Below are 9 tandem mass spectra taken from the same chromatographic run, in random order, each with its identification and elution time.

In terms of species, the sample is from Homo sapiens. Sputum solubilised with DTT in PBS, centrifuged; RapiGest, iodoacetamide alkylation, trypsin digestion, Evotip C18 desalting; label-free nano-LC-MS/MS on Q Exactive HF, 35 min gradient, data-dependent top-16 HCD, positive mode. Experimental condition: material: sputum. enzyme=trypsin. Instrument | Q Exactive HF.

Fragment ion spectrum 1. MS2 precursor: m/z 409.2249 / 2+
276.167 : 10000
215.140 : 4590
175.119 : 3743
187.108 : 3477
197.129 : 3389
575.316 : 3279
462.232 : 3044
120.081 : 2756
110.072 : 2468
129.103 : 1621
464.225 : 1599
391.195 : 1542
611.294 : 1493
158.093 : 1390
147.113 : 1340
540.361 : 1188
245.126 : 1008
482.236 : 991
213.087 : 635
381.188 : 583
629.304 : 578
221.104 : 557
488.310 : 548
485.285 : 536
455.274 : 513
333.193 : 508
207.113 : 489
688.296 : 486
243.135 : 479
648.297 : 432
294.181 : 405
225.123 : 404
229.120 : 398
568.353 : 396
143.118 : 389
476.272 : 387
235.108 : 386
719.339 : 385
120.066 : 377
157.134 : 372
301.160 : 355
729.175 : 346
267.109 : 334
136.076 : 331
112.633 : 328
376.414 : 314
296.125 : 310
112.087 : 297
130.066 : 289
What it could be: {"ELLADTR": "98%"}
Annotation:
immonium R-NH3	112.087
y1-NH3	158.093
y1	175.119
a2	215.140
b2-H2O	225.123
b2	243.135
y2	276.167
y3	391.195
y4	462.232
y5	575.316
tR = 19.1 min

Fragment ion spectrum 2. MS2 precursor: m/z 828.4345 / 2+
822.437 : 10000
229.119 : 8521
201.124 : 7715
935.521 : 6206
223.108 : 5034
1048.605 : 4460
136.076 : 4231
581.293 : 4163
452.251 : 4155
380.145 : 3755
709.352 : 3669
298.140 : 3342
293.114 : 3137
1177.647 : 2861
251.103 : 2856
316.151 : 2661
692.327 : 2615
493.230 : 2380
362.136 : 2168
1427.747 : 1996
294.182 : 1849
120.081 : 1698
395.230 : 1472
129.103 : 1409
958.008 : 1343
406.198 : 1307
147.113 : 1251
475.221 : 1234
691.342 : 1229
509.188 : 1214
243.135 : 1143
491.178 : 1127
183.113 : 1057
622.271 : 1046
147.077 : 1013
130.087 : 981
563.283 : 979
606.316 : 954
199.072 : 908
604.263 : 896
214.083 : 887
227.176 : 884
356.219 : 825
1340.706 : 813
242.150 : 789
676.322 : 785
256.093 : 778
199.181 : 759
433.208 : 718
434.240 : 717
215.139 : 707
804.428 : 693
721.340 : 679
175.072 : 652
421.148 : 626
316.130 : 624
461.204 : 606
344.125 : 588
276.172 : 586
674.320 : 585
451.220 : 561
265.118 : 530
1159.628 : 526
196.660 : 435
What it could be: {"VESYELILQEGTFK": "99%"}
Annotation:
immonium F	120.081
y1-H2O	129.103
y1-NH3	130.087
immonium Y	136.076
y1	147.113
internal LI-CO	199.181
a2	201.124
internal EL-CO	215.139
internal SY-CO	223.108
internal LI	227.176
b2	229.119
internal LQ	242.150
internal EL	243.135
internal SY	251.103
internal YE-CO	265.118
y2-H2O	276.172
internal YE	293.114
y2	294.182
b3-H2O	298.140
b3	316.151
internal ELI	356.219
internal ESY-H2O	362.136
internal ESY	380.145
y3	395.230
internal YEL	406.198
y4-H2O	434.240
y4	452.251
b4-H2O	461.204
internal SYEL	493.230
internal ESYE	509.188
y5-H2O	563.283
y5	581.293
y6-H2O	691.342
y6-NH3	692.327
y6	709.352
b6	721.340
y7-H2O	804.428
y7	822.437
y8	935.521
y9	1048.605
y10-H2O	1159.628
y10	1177.647
y11	1340.706
y12	1427.747
tR = 28.3 min

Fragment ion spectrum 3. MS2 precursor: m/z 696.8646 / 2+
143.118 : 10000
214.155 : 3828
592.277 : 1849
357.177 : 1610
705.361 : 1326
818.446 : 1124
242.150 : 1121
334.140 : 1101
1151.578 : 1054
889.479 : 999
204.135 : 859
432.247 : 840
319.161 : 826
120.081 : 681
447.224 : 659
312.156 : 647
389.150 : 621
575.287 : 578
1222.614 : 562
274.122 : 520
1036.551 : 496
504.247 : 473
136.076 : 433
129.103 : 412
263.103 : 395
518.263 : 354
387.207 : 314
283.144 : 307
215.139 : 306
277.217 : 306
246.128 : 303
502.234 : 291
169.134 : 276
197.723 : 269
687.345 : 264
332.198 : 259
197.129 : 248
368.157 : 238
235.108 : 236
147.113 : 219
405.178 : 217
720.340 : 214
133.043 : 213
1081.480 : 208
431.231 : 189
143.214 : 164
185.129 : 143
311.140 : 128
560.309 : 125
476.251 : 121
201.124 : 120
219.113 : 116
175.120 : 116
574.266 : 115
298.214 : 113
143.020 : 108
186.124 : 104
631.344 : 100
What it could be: {"[+57.0215]-LADFALLC[+57.0215]LDGK": "90%"}
Annotation:
immonium F	120.081
y1-H2O	129.103
immonium C(cam)	133.043
a1	143.118
y1	147.113
internal AL	185.129
y2-H2O	186.124
y2	204.135
a2	214.155
internal FA	219.113
internal DF-CO	235.108
b2	242.150
internal LC[+57.0215]-CO	246.128
internal DF	263.103
internal LC[+57.0215]	274.122
internal ALL	298.214
y3	319.161
internal FAL	332.198
internal ADF	334.140
b3	357.177
internal LLC[+57.0215]	387.207
internal C[+57.0215]LD	389.150
internal ADFA	405.178
y4	432.247
internal DFAL	447.224
a4	476.251
internal LC[+57.0215]LD	502.234
b4	504.247
y5-H2O	574.266
b5	575.287
y5	592.277
y6-H2O	687.345
y6	705.361
y7	818.446
y8	889.479
y9	1036.551
y10	1151.578
y11	1222.614
tR = 30.7 min

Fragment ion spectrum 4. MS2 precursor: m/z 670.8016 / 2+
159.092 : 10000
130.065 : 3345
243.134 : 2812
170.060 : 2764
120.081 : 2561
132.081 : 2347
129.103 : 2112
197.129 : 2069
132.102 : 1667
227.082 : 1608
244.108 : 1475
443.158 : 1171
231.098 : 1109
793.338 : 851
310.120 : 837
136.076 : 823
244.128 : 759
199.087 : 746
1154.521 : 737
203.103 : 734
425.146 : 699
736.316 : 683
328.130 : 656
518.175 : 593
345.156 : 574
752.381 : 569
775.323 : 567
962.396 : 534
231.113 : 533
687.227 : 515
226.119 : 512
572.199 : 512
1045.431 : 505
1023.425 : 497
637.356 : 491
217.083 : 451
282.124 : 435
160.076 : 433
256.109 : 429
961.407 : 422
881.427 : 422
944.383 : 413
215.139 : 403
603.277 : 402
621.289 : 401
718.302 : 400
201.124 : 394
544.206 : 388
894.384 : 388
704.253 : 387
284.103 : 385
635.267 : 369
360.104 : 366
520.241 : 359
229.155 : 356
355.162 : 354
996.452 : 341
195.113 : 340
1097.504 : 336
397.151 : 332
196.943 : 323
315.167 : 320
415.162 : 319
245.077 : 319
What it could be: {"WGTDEDKFTEI": "99%"}
Annotation:
immonium F	120.081
y1	132.102
immonium W	159.092
y2-H2O	243.134
b2	244.108
b3	345.156
internal DED	360.104
internal EDKF	520.241
y5	637.356
b6	704.253
y6	752.381
y7	881.427
b8-H2O	961.407
b8-NH3	962.396
y8	996.452
y9	1097.504
y10	1154.521
tR = 26.0 min

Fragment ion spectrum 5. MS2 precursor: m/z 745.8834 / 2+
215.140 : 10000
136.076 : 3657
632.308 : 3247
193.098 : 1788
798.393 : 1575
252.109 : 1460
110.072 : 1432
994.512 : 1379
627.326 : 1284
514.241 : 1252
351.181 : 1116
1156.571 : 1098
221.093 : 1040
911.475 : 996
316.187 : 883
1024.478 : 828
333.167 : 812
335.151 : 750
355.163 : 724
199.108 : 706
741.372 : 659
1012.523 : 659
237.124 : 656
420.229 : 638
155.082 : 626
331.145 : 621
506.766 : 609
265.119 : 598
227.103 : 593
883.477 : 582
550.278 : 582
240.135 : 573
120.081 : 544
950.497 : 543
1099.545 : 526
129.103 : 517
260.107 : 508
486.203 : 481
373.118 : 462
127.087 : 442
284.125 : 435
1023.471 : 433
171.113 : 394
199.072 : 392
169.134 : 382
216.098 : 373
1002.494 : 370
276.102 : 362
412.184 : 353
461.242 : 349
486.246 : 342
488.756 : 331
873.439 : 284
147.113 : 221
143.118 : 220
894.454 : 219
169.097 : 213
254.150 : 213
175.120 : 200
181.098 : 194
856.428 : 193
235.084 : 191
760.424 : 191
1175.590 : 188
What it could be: {"HNVYINGITYTPV": "99%"}
Annotation:
immonium H	110.072
immonium Y	136.076
internal GI-CO	143.118
internal GI	171.113
internal TP-H2O	181.098
internal TP	199.108
y2	215.140
b2-NH3	235.084
internal TY-CO	237.124
b2	252.109
internal TY	265.119
y3	316.187
b3-H2O	333.167
b3	351.181
y4-H2O	461.242
a4	486.246
b9^2+	506.766
b4	514.241
b5	627.326
b6	741.372
b7	798.393
a8	883.477
b8-NH3	894.454
b8	911.475
b9-H2O	994.512
b9	1012.523
b10	1175.590
tR = 25.6 min

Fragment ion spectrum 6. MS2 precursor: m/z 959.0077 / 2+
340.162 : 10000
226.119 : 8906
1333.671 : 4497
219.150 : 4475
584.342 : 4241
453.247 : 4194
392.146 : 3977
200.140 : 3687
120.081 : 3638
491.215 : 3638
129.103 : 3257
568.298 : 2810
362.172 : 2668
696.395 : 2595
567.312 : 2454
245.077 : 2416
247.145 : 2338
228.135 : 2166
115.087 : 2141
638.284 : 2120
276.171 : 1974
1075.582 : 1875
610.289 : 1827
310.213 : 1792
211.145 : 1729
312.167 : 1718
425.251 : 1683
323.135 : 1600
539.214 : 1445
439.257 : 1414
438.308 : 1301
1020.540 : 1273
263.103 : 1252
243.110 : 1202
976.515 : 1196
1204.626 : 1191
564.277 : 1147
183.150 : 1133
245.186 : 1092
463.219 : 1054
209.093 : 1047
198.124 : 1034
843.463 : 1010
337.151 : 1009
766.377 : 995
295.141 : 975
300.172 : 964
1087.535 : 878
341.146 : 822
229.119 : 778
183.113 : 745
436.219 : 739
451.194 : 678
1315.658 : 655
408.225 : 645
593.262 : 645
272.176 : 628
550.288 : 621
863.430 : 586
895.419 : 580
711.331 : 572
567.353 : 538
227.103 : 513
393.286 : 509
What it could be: {"VFDEFKPLVEEPQNLI": "99%"}
Annotation:
immonium F	120.081
a2	219.150
y2	245.186
b2	247.145
internal PLV	310.213
internal PQN	340.162
b3	362.172
internal FDE	392.146
internal KPLV	438.308
internal PLVE	439.257
internal PQNL	453.247
a4	463.219
b4	491.215
internal FDEF	539.214
y5-NH3	567.312
internal PLVEE	568.298
y5	584.342
a5	610.289
b5	638.284
b6	766.377
b7	863.430
b8	976.515
b9	1075.582
b10	1204.626
b11-H2O	1315.658
b11	1333.671
tR = 32.0 min

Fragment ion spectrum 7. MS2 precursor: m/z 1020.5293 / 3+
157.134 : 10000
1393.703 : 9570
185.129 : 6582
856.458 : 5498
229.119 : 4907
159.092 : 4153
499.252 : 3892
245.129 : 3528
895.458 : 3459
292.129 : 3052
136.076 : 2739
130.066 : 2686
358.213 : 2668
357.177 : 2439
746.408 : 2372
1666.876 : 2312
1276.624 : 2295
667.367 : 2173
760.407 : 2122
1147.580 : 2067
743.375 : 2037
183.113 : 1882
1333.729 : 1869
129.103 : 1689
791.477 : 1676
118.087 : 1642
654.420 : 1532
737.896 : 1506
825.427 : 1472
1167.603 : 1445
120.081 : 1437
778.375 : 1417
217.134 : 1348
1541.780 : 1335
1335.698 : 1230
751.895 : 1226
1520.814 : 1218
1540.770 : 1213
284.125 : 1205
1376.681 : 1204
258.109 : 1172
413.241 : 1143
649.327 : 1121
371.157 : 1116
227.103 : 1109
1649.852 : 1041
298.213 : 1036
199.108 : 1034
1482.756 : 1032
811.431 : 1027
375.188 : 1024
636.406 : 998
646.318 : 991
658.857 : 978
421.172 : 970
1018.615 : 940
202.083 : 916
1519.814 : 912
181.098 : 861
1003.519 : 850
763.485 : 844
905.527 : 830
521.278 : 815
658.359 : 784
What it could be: {"AILDKLHNLNSNWFPEGSKPFIYQEV": "99%"}
Annotation:
y1	118.087
immonium F	120.081
immonium Y	136.076
a2	157.134
immonium W	159.092
b2	185.129
internal PE-CO	199.108
internal NS	202.083
internal FP-CO	217.134
internal PE	227.103
y2-H2O	229.119
internal FP	245.129
internal QE	258.109
internal PEG	284.125
internal YQ	292.129
b3	298.213
y3-H2O	357.177
internal PFI	358.213
internal PEGS	371.157
y3	375.188
b4	413.241
internal YQE	421.172
internal PEGSK	499.252
internal PFIY	521.278
b6-H2O	636.406
b6	654.420
b12-H2O^2+	658.359
b12-NH3^2+	658.857
b12^2+	667.367
b13-NH3^2+	751.895
b13^2+	760.407
a7	763.485
internal PFIYQE	778.375
b7	791.477
b14-NH3^2+	825.427
y7	895.458
b8	905.527
b9	1018.615
y10	1167.603
b12	1333.729
y12-NH3	1376.681
y12	1393.703
b13	1519.814
b13 iso1	1520.814
y13	1540.770
y13 iso1	1541.780
b14-NH3	1649.852
b14	1666.876
tR = 29.3 min

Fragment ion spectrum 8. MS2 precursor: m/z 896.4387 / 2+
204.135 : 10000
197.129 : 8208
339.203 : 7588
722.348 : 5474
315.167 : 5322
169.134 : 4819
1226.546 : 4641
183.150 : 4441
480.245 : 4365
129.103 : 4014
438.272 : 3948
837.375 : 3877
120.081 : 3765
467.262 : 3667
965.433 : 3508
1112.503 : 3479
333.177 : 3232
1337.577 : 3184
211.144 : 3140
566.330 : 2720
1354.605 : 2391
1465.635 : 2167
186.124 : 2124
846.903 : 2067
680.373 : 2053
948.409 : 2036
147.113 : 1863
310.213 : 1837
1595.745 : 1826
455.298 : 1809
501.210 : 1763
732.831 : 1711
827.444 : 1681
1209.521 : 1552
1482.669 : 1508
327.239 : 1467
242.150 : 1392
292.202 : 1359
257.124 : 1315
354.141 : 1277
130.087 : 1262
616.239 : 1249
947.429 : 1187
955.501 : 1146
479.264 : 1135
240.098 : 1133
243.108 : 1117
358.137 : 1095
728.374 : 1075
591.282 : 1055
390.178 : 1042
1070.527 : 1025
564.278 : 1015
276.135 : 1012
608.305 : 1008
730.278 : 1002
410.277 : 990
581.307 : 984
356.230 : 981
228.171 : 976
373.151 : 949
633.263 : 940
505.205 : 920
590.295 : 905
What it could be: {"VPLQQNFQDNQFQ[+0.9840]GK": "99%"}
Annotation:
immonium F	120.081
y1-H2O	129.103
y1-NH3	130.087
y1	147.113
a2	169.134
internal PL-CO	183.150
y2-H2O	186.124
b2	197.129
y2	204.135
internal PL	211.144
internal LQ	242.150
internal QN	243.108
internal QQ	257.124
internal FQ	276.135
b3-H2O	292.202
b3	310.213
y3-H2O	315.167
y3	333.177
internal PLQ	339.203
internal QDN	358.137
internal QNF	390.178
a4	410.277
b4	438.272
internal PLQQ	467.262
y4	480.245
internal NFQD	505.205
b5	566.330
internal PLQQN	581.307
y5-NH3	591.282
y5	608.305
b6	680.373
y6	722.348
internal PLQQNF	728.374
y12-H2O^2+	732.831
b7	827.444
y7	837.375
y14^2+	846.903
y8-H2O	947.429
y8-NH3	948.409
b8	955.501
y8	965.433
b9	1070.527
y9	1112.503
y10-NH3	1209.521
y10	1226.546
y11-NH3	1337.577
y11	1354.605
y12-NH3	1465.635
y12	1482.669
y13	1595.745
tR = 22.9 min

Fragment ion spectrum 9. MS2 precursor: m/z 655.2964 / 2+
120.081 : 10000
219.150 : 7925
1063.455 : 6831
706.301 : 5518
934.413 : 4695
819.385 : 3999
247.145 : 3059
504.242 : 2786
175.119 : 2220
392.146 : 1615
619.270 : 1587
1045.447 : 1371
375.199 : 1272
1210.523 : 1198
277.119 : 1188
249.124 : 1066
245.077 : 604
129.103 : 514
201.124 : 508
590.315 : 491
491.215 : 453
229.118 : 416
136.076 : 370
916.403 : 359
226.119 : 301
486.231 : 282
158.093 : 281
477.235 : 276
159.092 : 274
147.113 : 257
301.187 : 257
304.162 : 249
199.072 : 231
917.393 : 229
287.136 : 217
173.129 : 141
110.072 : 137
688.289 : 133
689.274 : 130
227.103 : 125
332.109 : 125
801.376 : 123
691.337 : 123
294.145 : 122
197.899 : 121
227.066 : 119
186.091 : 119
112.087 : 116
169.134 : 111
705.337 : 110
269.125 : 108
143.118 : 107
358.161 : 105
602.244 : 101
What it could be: {"VFEDLSDEAER": "90%"}
Annotation:
immonium R-NH3	112.087
immonium F	120.081
y1-NH3	158.093
internal LS-CO	173.129
y1	175.119
internal LS	201.124
a2	219.150
internal ED-H2O	227.066
internal DL	229.118
internal ED	245.077
b2	247.145
internal FE-CO	249.124
internal FE	277.119
y2-NH3	287.136
y2	304.162
internal SDE	332.109
internal EDL	358.161
y3	375.199
internal FED	392.146
y4-H2O	486.231
b4	491.215
y4	504.242
y5-NH3	602.244
y5	619.270
y6-H2O	688.289
y6-NH3	689.274
b6	691.337
y6	706.301
y7-H2O	801.376
y7	819.385
y8-H2O	916.403
b8-H2O	917.393
y8	934.413
y9-H2O	1045.447
y9	1063.455
y10	1210.523
tR = 22.3 min